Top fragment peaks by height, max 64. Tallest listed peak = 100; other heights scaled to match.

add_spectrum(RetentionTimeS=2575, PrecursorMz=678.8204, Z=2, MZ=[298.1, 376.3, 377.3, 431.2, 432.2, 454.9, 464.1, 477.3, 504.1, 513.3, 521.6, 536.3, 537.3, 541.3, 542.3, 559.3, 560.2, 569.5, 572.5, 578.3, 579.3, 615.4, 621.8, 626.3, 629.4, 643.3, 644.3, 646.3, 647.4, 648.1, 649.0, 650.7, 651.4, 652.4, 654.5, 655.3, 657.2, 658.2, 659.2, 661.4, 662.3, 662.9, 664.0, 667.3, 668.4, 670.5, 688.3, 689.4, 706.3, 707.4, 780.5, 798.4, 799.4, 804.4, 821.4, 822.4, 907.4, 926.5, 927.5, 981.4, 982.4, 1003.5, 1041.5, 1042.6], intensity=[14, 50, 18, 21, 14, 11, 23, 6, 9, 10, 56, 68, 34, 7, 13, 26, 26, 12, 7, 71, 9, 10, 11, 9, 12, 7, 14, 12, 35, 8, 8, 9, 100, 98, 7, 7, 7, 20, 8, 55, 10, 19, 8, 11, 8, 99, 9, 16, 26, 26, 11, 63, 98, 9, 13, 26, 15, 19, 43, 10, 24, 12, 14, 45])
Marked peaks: y1 +K[+229.1629] at 376.3, y2 +C[+57.0215] at 536.3, y3 +D at 651.4, y4 +F at 798.4, y5 +Q at 926.5, y6 +D at 1041.5, y6++ at 521.6, y7++ +L at 578.3, b4 at 431.2, b5 +Q at 559.3, b6 +F at 706.3, b7 +D at 821.4, b8 +C[+57.0215] at 981.4, b3-H2O at 298.1, b5-H2O at 541.3, b5-NH3 at 542.3, b6-H2O at 688.3, b6-NH3 at 689.4, b7-NH3 at 804.4, y1 13C at 377.3
Ranking:
* DSLDQFDC[+57.0215]K[+229.1629], 0.99
Modifications: carbamidomethylation on C8 and a TMT 6/10/11-plex tag on K9
Calculated monoisotopic mass: 1355.6230 Da
Share of listed intensity explained: 39%
Bond coverage: 7 of 8
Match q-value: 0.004
Protein match: Exportin-5 (XPO5, Q9HAV4)
Species: Homo sapiens
Precursor neutral mass: 1355.626 Da
Residues whose order the peaks leave open: D1-S2

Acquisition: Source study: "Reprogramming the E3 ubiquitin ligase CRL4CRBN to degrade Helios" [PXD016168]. The origin of the sample is Homo sapiens. The sample: run type: fraction series; strain: Jurkat; material: cells; health: T-cell acute lymphoblastic leukemia cell line; time: 4 hours; tmt channels: vehicle (DMSO) x3, ALV1 1 µM, ALV2 1 µM; fraction: 9. The proteins had been digested by trypsin. Instrument: Orbitrap Fusion Lumos; fragmentation: CID. Low-resolution MS/MS; allow 0.5 m/z on fragment masses.